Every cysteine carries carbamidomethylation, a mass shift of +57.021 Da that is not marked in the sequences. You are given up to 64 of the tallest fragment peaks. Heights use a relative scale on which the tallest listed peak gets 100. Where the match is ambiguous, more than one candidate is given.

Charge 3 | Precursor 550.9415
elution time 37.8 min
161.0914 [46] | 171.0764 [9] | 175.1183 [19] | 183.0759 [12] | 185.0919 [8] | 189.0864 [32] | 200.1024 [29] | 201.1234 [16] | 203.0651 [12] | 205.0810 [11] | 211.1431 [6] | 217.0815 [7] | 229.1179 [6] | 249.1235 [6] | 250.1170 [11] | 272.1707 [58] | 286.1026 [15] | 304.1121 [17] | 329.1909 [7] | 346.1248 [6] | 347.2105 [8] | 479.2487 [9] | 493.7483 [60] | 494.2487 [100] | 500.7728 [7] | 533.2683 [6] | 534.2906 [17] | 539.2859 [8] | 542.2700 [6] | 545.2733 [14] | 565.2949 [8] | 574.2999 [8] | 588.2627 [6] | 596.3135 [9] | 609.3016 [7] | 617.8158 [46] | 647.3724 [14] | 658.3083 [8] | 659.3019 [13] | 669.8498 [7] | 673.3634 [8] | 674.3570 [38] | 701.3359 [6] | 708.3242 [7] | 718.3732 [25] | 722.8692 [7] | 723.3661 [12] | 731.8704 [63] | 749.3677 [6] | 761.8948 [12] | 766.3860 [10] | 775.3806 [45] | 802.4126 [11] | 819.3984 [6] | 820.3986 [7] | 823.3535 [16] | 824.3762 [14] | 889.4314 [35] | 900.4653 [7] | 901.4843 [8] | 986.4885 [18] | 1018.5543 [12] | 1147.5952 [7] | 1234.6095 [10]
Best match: TSDLSEENKINSSVK [0.99]
Modifications: none
Calculated monoisotopic mass: 1649.8108 Da
Precursor mass error: -4.9 ppm
Share of listed intensity explained: 45%
Order not fixed by the main ion series: E7-K9, N11-K15
Assigned peaks: y13++ = 731.8704 | y11++ = 617.8158 | a2 = 161.0914 | y14++ = 775.3806 | y12++ = 674.3570 | b2 = 189.0864 | b3 = 304.1121 | y5 = 534.2906 | internal LS = 201.1234 | b3-H2O = 286.1026 | prec-NH3+++ = 545.2733 | y6 = 647.3724 | y13-NH3++ = 723.3661 | internal SD = 203.0651 | y9 = 1018.5543 | y11 = 1234.6095 | y14-H2O++ = 766.3860 | b2-H2O = 171.0764 | y10++ = 574.2999 | y10-H2O++ = 565.2949 | y11-NH3++ = 609.3016 | y13-H2O++ = 722.8692 | internal SE = 217.0815 | y9-H2O++ = 500.7728 | y10 = 1147.5952 | internal DL = 229.1179 | internal SEE = 346.1248

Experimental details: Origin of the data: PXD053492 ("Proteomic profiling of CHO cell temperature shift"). Source organism: Cricetulus griseus. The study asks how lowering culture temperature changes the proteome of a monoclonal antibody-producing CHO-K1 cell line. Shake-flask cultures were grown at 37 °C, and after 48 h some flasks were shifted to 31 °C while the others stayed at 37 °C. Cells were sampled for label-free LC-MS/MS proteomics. Sample conditions: strain: CHO-K1 (monoclonal antibody producing); material: cells; medium: SFM-II; treatment: temperature shift to 31 °C. Proteolysis was carried out with trypsin. Fragment spectra were generated by HCD and measured on Orbitrap Eclipse.